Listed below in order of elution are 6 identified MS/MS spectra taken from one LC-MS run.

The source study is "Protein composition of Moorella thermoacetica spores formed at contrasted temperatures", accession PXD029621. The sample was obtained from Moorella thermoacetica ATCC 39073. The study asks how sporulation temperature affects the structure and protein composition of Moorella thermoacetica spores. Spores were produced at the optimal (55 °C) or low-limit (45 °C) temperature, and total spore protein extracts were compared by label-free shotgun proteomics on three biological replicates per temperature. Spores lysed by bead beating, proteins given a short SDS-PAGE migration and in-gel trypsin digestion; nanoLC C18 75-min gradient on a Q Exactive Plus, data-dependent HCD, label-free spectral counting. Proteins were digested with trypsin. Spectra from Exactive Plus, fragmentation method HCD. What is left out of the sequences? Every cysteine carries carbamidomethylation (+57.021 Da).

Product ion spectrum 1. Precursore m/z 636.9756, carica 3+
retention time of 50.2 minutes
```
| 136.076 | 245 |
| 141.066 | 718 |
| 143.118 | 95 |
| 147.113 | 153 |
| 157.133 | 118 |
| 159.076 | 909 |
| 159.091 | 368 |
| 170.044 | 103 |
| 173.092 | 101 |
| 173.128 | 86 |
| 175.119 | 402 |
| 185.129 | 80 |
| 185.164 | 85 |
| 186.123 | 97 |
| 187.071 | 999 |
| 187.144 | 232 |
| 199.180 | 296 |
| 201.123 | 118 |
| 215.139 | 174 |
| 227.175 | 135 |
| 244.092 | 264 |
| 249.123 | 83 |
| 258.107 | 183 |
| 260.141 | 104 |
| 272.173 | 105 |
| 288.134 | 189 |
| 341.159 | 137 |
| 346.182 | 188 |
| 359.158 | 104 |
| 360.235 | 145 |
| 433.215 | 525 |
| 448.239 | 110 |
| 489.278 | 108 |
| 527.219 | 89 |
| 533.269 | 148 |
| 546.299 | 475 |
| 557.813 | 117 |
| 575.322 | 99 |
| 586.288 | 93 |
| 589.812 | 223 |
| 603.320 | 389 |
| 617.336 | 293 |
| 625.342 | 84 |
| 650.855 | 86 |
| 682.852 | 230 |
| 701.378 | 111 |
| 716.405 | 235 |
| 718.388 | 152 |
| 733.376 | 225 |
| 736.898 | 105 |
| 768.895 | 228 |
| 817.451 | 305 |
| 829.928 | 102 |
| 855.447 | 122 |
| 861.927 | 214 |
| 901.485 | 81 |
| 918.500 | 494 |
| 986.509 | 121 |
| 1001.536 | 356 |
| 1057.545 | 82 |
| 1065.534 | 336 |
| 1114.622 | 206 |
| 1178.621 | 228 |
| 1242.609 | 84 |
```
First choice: GEGEATWLM[Oxidation]TTINEGRK, probability 99%
Chemical formula: C80H129N23O29S
Monoisotopic mass: 1907.9047 Da
Protein's organism: Moorella thermoacetica
Peak identities: 147.113 y1 | 159.076 a2 | 159.091 immonium W | 173.092 AT internal | 187.071 b2 | 187.144 TI-CO internal | 215.139 TI internal | 244.092 b3 | 258.107 GEA internal | 260.141 TW-CO internal | 288.134 TW internal | 359.158 GEAT internal | 360.235 y3 | 489.278 y4 | 533.269 y9²⁺ | 557.813 y10-CH4SO²⁺ | 586.288 y5-NH3 | 589.812 y10²⁺ | 603.320 y5 | 650.855 y11-CH4SO²⁺ | 682.852 y11²⁺ | 701.378 y12-CH4SO²⁺ | 716.405 y6 | 733.376 y12²⁺ | 736.898 y13-CH4SO²⁺ | 768.895 y13²⁺ | 817.451 y7 | 829.928 y15-CH4SO²⁺ | 861.927 y15²⁺ | 918.500 y8 | 1001.536 y9-CH4SO | 1065.534 y9 | 1114.622 y10-CH4SO | 1178.621 y10

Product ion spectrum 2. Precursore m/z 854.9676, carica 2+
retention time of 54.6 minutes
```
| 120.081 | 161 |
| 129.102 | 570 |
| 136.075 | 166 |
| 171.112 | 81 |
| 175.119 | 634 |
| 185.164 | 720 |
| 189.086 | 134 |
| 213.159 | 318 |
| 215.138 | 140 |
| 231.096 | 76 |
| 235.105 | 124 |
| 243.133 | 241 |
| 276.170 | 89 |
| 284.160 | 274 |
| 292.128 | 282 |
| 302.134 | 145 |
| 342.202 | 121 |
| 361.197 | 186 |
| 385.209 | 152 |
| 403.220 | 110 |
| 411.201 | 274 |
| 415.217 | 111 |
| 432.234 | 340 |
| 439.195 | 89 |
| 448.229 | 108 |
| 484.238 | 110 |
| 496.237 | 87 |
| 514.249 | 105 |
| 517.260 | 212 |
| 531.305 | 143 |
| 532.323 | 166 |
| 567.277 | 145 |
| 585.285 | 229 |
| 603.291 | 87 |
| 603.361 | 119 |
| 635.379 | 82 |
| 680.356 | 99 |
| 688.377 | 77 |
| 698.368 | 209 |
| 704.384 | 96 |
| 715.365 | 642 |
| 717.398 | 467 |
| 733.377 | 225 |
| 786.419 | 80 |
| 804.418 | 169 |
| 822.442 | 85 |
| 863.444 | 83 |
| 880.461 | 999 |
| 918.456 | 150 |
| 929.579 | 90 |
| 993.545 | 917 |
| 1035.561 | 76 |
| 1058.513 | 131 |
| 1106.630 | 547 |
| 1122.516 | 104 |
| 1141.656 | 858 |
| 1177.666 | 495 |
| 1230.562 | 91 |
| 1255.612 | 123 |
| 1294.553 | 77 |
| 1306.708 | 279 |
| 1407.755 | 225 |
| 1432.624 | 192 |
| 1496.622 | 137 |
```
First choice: TSLTEALLYNAGATKR, probability 99%
Chemical formula: C74H125N21O25
Monoisotopic mass: 1707.9155 Da
Peak identities: 136.075 immonium Y | 175.119 y1 | 189.086 b2 | 215.138 LT internal | 231.096 TE internal | 284.160 b3-H2O | 302.134 TEA internal | 385.209 b4-H2O | 403.220 b4 | 415.217 LTEA internal | 514.249 b5-H2O | 532.323 y5 | 585.285 b6-H2O | 603.291 b6 | 603.361 y6 | 698.368 b7-H2O | 704.384 y13²⁺ | 717.398 y7 | 880.461 y8 | 993.545 y9 | 1106.630 y10 | 1177.666 y11 | 1306.708 y12 | 1407.755 y13

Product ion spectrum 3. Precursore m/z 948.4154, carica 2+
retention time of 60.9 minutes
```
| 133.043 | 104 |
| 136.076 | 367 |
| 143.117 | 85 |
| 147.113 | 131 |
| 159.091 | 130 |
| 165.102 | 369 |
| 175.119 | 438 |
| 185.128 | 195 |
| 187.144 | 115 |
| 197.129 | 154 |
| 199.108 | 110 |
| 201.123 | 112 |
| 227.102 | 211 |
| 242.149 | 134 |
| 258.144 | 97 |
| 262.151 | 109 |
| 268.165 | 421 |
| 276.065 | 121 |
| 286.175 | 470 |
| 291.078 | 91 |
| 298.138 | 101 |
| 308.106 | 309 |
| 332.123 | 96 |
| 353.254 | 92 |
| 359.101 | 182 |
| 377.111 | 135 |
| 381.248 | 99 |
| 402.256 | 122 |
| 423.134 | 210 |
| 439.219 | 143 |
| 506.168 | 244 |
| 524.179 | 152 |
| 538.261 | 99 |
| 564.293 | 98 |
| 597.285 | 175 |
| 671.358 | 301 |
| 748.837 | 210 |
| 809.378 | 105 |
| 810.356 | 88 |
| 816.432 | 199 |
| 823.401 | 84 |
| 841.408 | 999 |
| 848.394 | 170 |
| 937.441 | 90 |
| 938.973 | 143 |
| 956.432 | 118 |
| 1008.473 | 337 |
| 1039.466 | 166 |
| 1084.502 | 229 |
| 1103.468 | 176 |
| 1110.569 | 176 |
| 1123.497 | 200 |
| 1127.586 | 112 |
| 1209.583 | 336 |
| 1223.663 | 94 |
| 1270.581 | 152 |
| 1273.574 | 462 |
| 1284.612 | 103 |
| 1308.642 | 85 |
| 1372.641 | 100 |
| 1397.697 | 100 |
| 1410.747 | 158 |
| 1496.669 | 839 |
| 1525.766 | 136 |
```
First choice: FCDTVGIM[Oxidation]DPFGTYEK, probability 99%
Chemical formula: C84H122N18O28S2
Monoisotopic mass: 1894.8117 Da
Peak identities: 133.043 immonium C(cam) | 136.076 immonium Y | 147.113 y1 | 258.144 y2-H2O | 308.106 b2 | 359.101 CDT-H2O internal | 377.111 CDT internal | 423.134 b3 | 439.219 y3 | 506.168 b4-H2O | 524.179 b4 | 597.285 y5 | 823.401 y7-H2O | 841.408 y7 | 956.432 y8 | 1039.466 y9-CH4SO | 1103.468 y9 | 1209.583 y11-CH4SO | 1273.574 y11 | 1308.642 y12-CH4SO | 1372.641 y12

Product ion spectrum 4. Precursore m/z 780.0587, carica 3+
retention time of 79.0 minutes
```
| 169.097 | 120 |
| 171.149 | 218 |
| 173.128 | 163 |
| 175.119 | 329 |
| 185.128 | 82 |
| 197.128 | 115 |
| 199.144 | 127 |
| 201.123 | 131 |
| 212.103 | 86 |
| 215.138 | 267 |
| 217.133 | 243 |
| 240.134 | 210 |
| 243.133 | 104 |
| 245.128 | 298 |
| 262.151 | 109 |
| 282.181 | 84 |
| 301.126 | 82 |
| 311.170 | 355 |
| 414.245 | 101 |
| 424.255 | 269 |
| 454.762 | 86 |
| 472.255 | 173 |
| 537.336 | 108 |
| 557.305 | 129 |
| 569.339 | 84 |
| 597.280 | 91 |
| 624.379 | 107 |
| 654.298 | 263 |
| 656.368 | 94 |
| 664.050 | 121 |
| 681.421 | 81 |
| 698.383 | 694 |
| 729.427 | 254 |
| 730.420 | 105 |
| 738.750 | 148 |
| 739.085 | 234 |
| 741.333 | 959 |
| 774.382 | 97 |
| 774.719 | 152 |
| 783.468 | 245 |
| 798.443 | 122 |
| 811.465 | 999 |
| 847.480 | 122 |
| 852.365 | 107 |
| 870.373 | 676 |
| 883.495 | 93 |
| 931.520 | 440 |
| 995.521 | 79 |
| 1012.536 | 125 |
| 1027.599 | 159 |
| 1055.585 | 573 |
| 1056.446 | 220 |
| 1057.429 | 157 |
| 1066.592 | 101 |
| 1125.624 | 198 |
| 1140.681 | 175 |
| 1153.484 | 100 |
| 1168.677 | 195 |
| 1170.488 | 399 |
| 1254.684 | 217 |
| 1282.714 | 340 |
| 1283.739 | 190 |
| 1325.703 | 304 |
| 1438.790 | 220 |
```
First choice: RLLGEEIPFINWESGGFMSR, probability 99%
Chemical formula: C106H160N28O30S
Monoisotopic mass: 2337.1576 Da
Protein's organism: Moorella thermoacetica
Peak identities: 175.119 y1 | 215.138 EI-CO internal | 217.133 PF-CO internal | 243.133 EI internal | 245.128 PF internal | 262.151 y2 | 301.126 NW internal | 454.762 b8²⁺ | 472.255 PFIN internal | 569.339 b5 | 597.280 y5 | 654.298 y6 | 698.383 b6 | 741.333 y7 | 774.382 precursor-NH3³⁺ | 774.719 precursor-NH3³⁺+i | 783.468 a7 | 811.465 b7 | 852.365 y8-H2O | 870.373 y8 | 1055.585 b9 | 1056.446 y9 | 1140.681 a10 | 1168.677 b10 | 1170.488 y10 | 1282.714 b11

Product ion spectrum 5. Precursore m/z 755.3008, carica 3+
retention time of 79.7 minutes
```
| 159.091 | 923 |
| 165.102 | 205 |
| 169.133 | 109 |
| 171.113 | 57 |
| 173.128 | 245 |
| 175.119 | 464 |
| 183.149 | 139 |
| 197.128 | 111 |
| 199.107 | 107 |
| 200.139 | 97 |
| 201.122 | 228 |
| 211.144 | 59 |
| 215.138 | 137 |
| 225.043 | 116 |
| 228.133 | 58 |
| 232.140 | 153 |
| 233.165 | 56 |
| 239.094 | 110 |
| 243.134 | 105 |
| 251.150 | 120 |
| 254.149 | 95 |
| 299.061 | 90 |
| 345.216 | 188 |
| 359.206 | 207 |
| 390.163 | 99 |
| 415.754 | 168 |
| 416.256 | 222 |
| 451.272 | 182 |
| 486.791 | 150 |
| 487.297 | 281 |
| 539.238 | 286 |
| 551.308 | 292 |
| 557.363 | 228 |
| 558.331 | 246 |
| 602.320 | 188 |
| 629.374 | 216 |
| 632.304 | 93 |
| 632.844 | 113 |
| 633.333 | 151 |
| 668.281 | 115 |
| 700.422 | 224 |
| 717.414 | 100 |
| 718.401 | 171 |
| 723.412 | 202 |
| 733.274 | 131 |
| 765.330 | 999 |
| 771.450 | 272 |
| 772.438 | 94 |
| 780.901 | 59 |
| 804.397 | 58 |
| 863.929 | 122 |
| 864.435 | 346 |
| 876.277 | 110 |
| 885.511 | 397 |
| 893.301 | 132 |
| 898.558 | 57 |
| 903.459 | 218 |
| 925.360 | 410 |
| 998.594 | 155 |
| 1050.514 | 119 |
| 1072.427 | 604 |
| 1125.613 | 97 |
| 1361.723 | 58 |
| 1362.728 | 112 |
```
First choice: CNNCLACWLFCPEGCFR, probability 99%
Chemical formula: C95H138N28O27S5
Monoisotopic mass: 2262.8890 Da
Protein's organism: Moorella thermoacetica
Peak identities: 159.091 immonium W | 175.119 y1 | 539.238 y4 | 668.281 y5 | 733.274 b6 | 765.330 y6 | 876.277 b7-NH3 | 893.301 b7 | 925.360 y7 | 1072.427 y8
Probable co-eluting peptide: MGIPYEIVPGVSSYAAAAAAIGR, charge 3, m/z 755.40; its peaks: 232.140 y2 | 487.297 y5 | 558.331 y6 | 629.374 y7 | 804.397 b7 | 903.459 b8

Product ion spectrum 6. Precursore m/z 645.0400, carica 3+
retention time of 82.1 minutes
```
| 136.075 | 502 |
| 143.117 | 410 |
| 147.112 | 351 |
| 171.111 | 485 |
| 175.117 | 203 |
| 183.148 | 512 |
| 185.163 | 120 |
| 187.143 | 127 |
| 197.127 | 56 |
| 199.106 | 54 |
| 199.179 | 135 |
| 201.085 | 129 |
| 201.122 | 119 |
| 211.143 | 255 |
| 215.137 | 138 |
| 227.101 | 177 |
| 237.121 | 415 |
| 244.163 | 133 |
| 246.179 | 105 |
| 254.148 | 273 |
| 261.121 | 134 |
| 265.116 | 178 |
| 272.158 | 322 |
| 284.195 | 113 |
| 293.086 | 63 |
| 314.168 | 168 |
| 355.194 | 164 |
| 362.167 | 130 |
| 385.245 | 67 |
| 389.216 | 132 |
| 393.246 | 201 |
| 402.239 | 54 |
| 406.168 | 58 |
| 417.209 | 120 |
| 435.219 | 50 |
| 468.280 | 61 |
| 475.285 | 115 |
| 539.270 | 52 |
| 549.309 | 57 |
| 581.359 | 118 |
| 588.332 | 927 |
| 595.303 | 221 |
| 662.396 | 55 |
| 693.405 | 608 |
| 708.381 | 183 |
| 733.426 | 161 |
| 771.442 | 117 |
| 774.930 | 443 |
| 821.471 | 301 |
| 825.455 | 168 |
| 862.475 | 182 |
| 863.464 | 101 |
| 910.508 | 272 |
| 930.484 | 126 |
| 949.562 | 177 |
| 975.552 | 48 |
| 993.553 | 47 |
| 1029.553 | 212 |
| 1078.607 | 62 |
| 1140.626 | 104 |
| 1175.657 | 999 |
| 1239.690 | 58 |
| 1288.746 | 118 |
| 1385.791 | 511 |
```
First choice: LGLTYPLPEKLISDFVK, probability 99%
Chemical formula: C93H149N19O25
Monoisotopic mass: 1932.0972 Da
Peak identities: 136.075 immonium Y | 143.117 a2 | 147.112 y1 | 171.111 b2 | 183.148 PL-CO internal | 187.143 LT-CO internal | 197.127 y3²⁺ | 199.106 PE-CO internal | 201.122 IS internal | 211.143 PL internal | 215.137 LT internal | 227.101 PE internal | 237.121 TY-CO internal | 246.179 y2 | 254.148 GLT-H2O internal | 261.121 YP internal | 265.116 TY internal | 272.158 GLT internal | 284.195 b3 | 355.194 PEK internal | 362.167 TYP internal | 385.245 b4 | 393.246 y3 | 435.219 GLTY internal | 468.280 LPEK internal | 475.285 y8²⁺ | 581.359 PEKLI internal | 588.332 y10²⁺ | 595.303 y5 | 693.405 y12²⁺ | 708.381 y6 | 774.930 y13²⁺ | 821.471 y7 | 825.455 y14²⁺ | 910.508 y16²⁺ | 949.562 y8 | 1078.607 y9 | 1175.657 y10 | 1288.746 y11 | 1385.791 y12